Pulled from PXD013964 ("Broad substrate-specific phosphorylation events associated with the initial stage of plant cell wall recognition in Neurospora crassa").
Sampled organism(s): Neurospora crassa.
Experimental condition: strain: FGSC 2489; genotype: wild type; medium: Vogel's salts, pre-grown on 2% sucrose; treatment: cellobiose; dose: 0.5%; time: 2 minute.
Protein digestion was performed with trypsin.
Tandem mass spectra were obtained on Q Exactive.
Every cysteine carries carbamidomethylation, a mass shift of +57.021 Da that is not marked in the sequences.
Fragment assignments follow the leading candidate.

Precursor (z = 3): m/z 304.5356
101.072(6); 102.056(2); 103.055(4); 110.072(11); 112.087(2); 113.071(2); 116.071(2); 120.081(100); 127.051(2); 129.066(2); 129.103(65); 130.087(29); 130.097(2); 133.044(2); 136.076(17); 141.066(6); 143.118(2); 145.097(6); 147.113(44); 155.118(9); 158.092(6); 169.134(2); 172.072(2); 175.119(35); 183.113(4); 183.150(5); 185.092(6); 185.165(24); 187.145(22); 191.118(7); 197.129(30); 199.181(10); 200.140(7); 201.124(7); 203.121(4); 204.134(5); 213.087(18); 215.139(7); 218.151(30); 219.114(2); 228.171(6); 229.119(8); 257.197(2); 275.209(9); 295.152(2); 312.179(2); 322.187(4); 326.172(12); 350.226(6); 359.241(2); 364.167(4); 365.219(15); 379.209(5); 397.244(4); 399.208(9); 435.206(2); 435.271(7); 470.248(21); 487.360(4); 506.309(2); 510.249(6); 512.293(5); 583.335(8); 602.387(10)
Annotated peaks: 129.103: y1-H2O+; 147.113: y1+; 130.087: y1-NH3+; 185.165: a2+; 602.387: y5+; 275.209: y2+; 350.226: y6++; 487.360: y4+; 257.197: y2-H2O+
First choice: IVPDLVKK - high, 99%
Calculated mass: 910.5852 Da | Precursor mass error: -0.2 ppm | Share of listed intensity explained: 28% | Protein match: Phosphoglycerate kinase (pgk-1, P38667) | Taxon: Neurospora crassa | Neutral mass: 910.585 Da | Order not shown by the fragments: I1-V2, L5-V6